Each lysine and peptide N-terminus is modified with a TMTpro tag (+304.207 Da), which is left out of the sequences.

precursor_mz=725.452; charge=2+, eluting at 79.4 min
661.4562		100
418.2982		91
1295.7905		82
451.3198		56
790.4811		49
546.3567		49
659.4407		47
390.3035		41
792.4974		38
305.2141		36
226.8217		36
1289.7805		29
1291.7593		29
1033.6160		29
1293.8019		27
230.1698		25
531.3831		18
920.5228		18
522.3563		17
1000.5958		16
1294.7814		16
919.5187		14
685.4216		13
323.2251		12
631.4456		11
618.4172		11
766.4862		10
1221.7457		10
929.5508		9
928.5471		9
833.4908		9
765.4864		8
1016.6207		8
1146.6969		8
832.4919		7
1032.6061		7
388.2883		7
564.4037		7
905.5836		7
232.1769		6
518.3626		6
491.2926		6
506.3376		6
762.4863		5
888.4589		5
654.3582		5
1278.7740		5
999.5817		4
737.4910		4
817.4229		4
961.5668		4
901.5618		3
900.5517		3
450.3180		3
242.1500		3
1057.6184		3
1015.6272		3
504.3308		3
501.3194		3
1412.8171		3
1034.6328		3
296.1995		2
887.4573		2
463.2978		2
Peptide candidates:
1. IISFYAK (confident, 99%)
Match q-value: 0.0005
Residues the ladder does not order: none
Explained peaks:
mz,ion
418.2982,b1+
451.3198,y1+
390.3035,a1+
305.2141,cleaved tag
531.3831,b2+
522.3563,y2+
919.5187,y5+
685.4216,y3+
618.4172,b3+
929.5508,b5+ isotope
928.5471,b5+
765.4864,b4+
832.4919,y4+
1032.6061,y6+
999.5817,b6+
737.4910,a4+
901.5618,a5+ isotope
900.5517,a5+

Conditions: Proteins were digested with trypsin. The instrument used was Orbitrap Fusion Lumos.